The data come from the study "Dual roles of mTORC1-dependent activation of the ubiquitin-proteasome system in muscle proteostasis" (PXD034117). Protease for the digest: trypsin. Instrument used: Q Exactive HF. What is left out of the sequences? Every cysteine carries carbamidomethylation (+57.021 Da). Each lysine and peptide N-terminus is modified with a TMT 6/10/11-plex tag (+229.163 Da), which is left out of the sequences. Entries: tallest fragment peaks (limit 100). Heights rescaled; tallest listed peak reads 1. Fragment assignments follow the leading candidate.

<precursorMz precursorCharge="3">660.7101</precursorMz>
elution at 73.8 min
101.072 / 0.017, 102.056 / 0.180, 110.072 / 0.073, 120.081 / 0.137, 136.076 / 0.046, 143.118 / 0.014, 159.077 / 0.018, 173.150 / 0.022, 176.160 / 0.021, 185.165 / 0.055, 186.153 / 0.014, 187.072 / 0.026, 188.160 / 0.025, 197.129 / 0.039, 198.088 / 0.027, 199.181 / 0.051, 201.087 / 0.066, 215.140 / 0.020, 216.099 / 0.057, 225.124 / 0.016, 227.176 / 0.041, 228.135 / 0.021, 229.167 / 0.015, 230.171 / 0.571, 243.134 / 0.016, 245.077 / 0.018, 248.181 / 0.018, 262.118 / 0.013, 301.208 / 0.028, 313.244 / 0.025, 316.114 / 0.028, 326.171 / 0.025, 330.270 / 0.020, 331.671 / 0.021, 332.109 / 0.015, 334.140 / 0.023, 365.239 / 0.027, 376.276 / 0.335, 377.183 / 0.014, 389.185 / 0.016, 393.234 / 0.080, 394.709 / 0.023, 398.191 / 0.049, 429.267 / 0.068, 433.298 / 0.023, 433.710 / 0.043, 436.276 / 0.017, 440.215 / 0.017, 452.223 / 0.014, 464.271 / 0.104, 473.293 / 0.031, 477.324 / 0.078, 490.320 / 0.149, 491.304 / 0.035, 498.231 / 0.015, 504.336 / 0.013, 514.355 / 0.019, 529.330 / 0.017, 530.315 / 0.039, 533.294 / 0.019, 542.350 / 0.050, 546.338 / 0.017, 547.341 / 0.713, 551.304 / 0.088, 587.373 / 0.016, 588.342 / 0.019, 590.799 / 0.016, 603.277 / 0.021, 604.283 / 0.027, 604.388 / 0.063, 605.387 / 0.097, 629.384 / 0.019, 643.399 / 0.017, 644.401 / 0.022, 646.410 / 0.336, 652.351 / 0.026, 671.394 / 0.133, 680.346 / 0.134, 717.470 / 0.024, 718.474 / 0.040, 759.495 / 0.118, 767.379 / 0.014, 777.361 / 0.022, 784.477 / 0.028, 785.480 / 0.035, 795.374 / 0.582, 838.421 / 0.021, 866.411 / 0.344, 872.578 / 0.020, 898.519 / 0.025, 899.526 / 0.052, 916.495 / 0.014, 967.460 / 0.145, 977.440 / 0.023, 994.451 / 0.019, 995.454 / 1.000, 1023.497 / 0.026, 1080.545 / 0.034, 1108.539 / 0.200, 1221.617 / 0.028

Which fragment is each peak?
y(1) = 376.276, y(2) = 490.320, y(3) = 547.341, y(4) = 646.410, y(5) = 759.495, y(6) = 872.578, b(1) = 393.234, b(2) = 464.271, b(3) = 551.304, b(4) = 680.346, b(5) = 795.374, b(6) = 866.411, b(7) = 995.454, b(8) = 1108.539, b(9) = 1221.617, y(2)-NH3 = 473.293, y(3)-H2O = 529.330, y(3)-NH3 = 530.315, y(4)-NH3 = 629.384, b(3)-H2O = 533.294, b(5)-H2O = 777.361, b(7)-H2O = 977.440, a(1) = 365.239, a(2) = 436.276, a(4) = 652.351, a(5) = 767.379, a(6) = 838.421, a(7) = 967.460, a(8) = 1080.545, int(AS) = 159.077, int(DA) = 187.072, int(LL-CO) = 199.181, int(AE) = 201.087, int(EL-CO) = 215.140, int(EL-H2O) = 225.124, int(LL) = 227.176, int(EL) = 243.134, int(ED) = 245.077, int(EDA) = 316.114, int(SED) = 332.109, immonium E = 102.056, immonium Y = 136.076, intact tag = 230.171

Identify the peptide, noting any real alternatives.
YASEDAELLLVGNK
Posterior probability: 99%

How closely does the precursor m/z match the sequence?
The error is +5.2 ppm, given a calculated m/z of 660.7066.

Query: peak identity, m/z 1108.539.
m/z 1108.539 is due to b(8), that is, the first 8 residues (YASEDAEL), charge 1+.

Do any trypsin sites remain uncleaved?
Zero missed sites.